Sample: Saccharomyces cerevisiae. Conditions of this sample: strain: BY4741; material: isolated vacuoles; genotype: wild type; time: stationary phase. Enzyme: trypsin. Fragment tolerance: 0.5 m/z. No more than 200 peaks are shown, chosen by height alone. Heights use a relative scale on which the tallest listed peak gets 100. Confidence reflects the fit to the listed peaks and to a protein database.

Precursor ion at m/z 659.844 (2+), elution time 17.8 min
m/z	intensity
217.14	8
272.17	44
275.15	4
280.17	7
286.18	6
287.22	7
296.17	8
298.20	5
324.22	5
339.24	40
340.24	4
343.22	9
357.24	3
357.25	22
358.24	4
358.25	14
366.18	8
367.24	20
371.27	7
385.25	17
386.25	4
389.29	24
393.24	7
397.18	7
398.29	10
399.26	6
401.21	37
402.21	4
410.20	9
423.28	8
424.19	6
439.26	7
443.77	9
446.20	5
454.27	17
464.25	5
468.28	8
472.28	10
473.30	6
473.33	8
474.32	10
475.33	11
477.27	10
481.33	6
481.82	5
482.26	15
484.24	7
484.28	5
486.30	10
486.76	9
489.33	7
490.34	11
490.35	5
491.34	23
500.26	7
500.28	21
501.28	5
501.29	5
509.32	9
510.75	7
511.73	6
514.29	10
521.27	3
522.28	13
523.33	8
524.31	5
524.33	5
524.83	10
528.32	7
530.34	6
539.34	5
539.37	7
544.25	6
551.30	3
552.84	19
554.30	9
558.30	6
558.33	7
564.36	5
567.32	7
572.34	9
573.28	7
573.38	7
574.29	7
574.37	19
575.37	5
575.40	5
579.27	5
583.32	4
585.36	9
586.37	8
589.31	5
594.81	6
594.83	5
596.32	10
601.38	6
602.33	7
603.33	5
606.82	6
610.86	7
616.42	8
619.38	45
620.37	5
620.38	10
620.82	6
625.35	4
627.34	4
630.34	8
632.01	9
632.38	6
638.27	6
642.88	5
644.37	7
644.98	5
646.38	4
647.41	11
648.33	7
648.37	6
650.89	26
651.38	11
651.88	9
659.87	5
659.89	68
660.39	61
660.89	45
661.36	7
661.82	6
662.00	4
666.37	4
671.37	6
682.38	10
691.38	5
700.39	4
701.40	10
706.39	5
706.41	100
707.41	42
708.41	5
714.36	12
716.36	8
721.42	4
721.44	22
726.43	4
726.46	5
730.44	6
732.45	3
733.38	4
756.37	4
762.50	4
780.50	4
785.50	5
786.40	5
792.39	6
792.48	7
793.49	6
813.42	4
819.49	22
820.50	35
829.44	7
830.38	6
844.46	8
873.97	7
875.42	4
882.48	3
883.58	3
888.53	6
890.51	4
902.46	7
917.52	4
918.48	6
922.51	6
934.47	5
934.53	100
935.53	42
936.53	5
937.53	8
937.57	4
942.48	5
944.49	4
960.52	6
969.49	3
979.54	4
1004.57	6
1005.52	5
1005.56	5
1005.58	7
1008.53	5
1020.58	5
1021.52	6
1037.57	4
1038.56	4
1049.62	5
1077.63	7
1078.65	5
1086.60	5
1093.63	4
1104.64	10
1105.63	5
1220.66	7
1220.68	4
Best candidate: VDGIDLSETLTR
P(correct): 0.99
Modified residues: none | Molecular formula: C55H95N15O22 | Calculated mass: 1317.6776 Da | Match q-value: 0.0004 | Taxon: Saccharomyces cerevisiae | Neutral mass: 1317.673 Da | Termini: one end was not made by the enzyme | Residues whose order the peaks leave open: V1-D2, L10-R12
Peak identities:
934.53 y8
706.41 y6
619.38 y5
272.17 b3
935.53 y8 iso1
707.41 y6 iso1
650.89 parent-H2O^2
389.29 y3
357.25 a4
819.49 y7
500.28 b5
367.24 b4-H2O
552.84 y10^2
385.25 b4
482.26 b5-H2O
490.34 y4
472.28 a5 or y4-H2O
682.38 b7-H2O
1104.64 y10
585.36 a6
829.44 b8
620.37 y5 iso1
1105.63 y10 iso1
1086.60 y10-H2O
501.28 b5 iso1
700.39 b7
386.25 b4 iso1